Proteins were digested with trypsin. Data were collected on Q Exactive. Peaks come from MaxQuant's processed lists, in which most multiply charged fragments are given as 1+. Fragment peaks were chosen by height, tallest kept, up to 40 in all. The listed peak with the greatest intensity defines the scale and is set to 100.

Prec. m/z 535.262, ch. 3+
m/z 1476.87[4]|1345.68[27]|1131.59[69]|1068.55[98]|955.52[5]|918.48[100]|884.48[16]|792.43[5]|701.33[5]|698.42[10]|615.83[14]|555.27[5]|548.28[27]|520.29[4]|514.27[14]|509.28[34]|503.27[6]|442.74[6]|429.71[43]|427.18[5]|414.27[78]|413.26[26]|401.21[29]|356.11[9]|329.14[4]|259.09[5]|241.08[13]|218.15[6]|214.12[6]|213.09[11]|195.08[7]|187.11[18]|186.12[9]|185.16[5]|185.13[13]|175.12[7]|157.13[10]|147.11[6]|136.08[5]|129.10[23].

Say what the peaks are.
175.12 [y1], 186.12 [internal VN-CO], 214.12 [internal VN], 241.08 [b2-H2O], 259.09 [b2], 329.14 [internal DVN], 356.11 [b3-H2O], 401.21 [y3], 509.28 [y9^2+], 548.28 [y4], 615.83 [y11^2+], 918.48 [y8], 1131.59 [y10], 1345.68 [y12]

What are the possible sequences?
EEDVNVGANKFPER
Conf.: very high, 99%

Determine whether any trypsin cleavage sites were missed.
1, C-terminal to K10.

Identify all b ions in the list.
b2.